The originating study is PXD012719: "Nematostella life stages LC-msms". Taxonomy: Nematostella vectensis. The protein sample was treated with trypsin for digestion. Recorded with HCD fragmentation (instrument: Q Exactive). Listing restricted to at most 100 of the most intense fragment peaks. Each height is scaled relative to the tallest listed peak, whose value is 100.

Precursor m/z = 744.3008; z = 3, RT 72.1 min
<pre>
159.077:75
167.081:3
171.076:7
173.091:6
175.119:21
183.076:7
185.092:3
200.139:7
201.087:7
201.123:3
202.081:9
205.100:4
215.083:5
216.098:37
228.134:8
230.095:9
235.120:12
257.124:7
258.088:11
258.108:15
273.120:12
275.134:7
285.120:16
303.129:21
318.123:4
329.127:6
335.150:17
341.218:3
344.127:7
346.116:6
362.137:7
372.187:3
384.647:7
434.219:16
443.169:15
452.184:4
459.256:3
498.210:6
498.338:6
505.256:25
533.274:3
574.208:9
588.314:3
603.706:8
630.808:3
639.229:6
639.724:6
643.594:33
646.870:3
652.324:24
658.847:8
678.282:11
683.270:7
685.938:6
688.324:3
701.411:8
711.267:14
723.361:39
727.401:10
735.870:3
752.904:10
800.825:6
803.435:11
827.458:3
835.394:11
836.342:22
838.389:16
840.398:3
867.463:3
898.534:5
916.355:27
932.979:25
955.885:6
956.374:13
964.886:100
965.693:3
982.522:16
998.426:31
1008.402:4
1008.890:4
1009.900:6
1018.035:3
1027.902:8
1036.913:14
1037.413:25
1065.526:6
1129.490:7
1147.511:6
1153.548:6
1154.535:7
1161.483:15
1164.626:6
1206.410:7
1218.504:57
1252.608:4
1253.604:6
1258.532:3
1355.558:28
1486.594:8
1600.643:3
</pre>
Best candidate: SAGSPC(+57.02)ANMHGYC(+57.02)DAFAVC(+57.02)R (confidence 0.99)
Modifications: carbamidomethylation on C6, carbamidomethylation on C13 and carbamidomethylation on C19
Theoretical neutral mass: 2229.8812 Da
Species: Nematostella vectensis
Neutral mass: 2229.881 Da
Annotation: 159.08 b2, 167.08 internal SP-H2O, 175.12 y1, 185.09 internal SP, 216.10 b3, 230.10 internal PC(+57.02)-CO, 258.09 internal PC(+57.02), 275.13 a4, 285.12 b4-H2O, 303.13 b4, 318.12 y2-NH3, 329.13 internal PC(+57.02)A, 335.15 y2, 346.12 internal C(+57.02)AN, 434.22 y3, 443.17 internal PC(+57.02)AN, 505.26 y4, 574.21 internal PC(+57.02)ANM, 652.32 y5, 678.28 y11^2, 711.27 internal PC(+57.02)ANMH, 723.36 y6, 800.83 y13^2, 836.34 y14^2, 838.39 y7, 916.36 y15^2, 955.89 y16-H2O^2, 956.37 y16-NH3^2, 964.89 y16^2, 998.43 y8, 1008.40 y17^2, 1027.90 y18-H2O^2, 1036.91 y18^2, 1037.41 y18^2 13C, 1161.48 y9, 1218.50 y10, 1355.56 y11, 1486.59 y12, 1600.64 y13